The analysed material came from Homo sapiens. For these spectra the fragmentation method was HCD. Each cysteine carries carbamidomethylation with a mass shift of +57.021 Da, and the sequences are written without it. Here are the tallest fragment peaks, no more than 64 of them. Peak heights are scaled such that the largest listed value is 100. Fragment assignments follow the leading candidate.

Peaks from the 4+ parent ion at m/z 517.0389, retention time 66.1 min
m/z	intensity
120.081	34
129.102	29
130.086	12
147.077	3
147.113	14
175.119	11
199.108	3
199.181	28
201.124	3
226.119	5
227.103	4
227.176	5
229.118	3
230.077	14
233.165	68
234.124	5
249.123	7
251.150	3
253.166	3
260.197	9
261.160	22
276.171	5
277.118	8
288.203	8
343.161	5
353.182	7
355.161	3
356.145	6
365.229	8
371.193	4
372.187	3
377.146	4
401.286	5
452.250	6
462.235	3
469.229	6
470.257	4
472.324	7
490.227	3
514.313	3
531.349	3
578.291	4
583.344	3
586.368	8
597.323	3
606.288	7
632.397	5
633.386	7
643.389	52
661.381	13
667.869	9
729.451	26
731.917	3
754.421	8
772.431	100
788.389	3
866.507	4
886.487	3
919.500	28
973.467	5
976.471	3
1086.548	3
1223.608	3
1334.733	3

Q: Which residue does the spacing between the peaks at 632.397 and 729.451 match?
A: The gap is 97.054, which matches proline (P), residue mass 97.053.

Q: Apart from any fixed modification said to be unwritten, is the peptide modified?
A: No, none to report.

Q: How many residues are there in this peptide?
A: It has 18 residues.

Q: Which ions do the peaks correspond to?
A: 120.081: imm(F) | 129.102: y(1)-H2O | 199.181: a(2) | 729.451: y(7) | 147.113: y(1) | 130.086: y(1)-NH3 | 667.869: y(12)^2+ | 260.197: y(2) | 365.229: y(7)^2+ | 606.288: internal PEELH | 356.145: internal PEE | 469.229: internal PEEL | 227.176: b(2) | 343.161: internal LDN | 632.397: y(6) | 866.507: y(8) | 371.193: internal PTAT | 377.146: internal DNF | 470.257: internal PTATV | 1334.733: y(12) | 490.227: internal LDNF | 583.344: internal PTATVL | 1086.548: b(9) | 531.349: y(5) | 731.917: y(13)^2+

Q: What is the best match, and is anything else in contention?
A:
  LLDNFKPEELHPTATVLK, 0.99